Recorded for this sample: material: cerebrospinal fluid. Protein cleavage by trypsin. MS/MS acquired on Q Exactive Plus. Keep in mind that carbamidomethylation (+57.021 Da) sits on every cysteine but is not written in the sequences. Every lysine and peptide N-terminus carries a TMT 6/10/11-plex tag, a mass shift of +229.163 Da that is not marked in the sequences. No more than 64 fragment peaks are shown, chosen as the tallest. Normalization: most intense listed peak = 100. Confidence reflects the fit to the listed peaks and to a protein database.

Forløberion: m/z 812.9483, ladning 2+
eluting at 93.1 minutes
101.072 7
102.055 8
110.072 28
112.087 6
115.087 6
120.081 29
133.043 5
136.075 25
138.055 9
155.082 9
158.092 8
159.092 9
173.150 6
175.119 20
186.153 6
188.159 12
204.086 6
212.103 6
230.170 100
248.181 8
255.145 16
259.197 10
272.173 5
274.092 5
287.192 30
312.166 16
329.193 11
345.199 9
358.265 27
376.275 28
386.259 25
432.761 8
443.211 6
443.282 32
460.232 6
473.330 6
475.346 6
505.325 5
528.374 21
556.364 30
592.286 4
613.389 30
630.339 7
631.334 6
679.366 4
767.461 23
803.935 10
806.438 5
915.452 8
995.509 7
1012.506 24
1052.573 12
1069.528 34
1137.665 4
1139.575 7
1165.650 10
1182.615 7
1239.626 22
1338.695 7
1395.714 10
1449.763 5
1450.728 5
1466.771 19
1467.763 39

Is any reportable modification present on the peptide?
The answer is no.

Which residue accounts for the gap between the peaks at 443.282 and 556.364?
Between the peaks lies a gap of 113.082, matching leucine or isoleucine (L/I), for which the residue mass is 113.084.

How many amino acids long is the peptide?
A total of 15 residues.

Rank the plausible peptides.
GVGLGPGPMGLMGPR
ID confidence: very high
Other possibilities: none

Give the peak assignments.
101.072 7 unassigned
102.055 8 unassigned
110.072 28 unassigned
112.087 6 immonium R-NH3
115.087 6 unassigned
120.081 29 unassigned
133.043 5 unassigned
136.075 25 unassigned
138.055 9 unassigned
155.082 9 int. GP
158.092 8 y1-NH3
159.092 9 unassigned
173.150 6 unassigned
175.119 20 y1
186.153 6 unassigned
188.159 12 unassigned
204.086 6 unassigned
212.103 6 int. GPG
230.170 100 cleaved tag
248.181 8 unassigned
255.145 16 y2-NH3
259.197 10 a1
272.173 5 y2
274.092 5 unassigned
287.192 30 b1
312.166 16 y3-NH3
329.193 11 y3
345.199 9 unassigned
358.265 27 a2
376.275 28 unassigned
386.259 25 b2
432.761 8 unassigned
443.211 6 y4-NH3
443.282 32 b3
460.232 6 y4
473.330 6 unassigned
475.346 6 unassigned
505.325 5 unassigned
528.374 21 a4
556.364 30 b4
592.286 4 unassigned
613.389 30 b5
630.339 7 y6
631.334 6 unassigned
679.366 4 unassigned
767.461 23 b7
803.935 10 parent-H2O++
806.438 5 unassigned
915.452 8 y9
995.509 7 unassigned
1012.506 24 y10
1052.573 12 b10
1069.528 34 y11
1137.665 4 a11
1139.575 7 unassigned
1165.650 10 b11
1182.615 7 y12
1239.626 22 y13
1338.695 7 y14
1395.714 10 unassigned
1449.763 5 unassigned
1450.728 5 unassigned
1466.771 19 unassigned
1467.763 39 unassigned

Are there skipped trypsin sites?
The peptide contains none.

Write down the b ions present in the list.
b1, b2, b3, b4, b5, b7, b10 and b11.

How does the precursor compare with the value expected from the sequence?
Expected m/z 812.9469; deviation +1.8 ppm.